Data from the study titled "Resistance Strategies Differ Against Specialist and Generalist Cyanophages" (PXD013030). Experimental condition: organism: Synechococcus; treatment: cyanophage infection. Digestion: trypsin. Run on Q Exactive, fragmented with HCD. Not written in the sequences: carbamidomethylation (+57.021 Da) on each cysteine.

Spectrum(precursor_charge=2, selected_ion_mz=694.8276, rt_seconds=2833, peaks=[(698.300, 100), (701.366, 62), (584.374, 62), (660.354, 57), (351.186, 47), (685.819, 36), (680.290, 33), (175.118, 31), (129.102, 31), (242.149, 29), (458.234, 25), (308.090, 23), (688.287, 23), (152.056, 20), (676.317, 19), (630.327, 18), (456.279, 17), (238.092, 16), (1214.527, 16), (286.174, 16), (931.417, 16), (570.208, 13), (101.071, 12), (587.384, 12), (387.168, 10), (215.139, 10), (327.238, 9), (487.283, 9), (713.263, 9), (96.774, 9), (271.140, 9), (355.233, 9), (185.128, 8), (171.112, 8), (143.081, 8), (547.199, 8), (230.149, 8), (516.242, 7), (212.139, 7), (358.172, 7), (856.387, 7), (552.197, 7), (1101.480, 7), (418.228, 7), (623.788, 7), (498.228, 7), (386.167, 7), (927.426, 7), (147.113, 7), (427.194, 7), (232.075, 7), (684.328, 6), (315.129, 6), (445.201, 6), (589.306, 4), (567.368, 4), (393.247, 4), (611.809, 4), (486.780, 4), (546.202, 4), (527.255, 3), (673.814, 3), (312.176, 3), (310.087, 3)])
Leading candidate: AAQSSAGDSRPGER (high)
Calculated monoisotopic mass: 1387.6440 Da
Error: -2.4 ppm
Bonds covered: 8 of 13
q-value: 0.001
Neutral mass: 1387.641 Da
Marked peaks: 175.118 is y1; 458.234 is y4; 701.366 is y6; 623.788 is y12²⁺; 143.081 is b2; 271.140 is b3; 358.172 is b4; 445.201 is b5; 516.242 is b6; 688.287 is b8; 931.417 is b10; 1214.527 is b13; 856.387 is y8-NH3; 927.426 is y9-NH3; 1101.480 is y11-NH3; 427.194 is b5-H2O; 498.228 is b6-H2O; 685.819 is parent-H2O²⁺; 101.071 is imm Q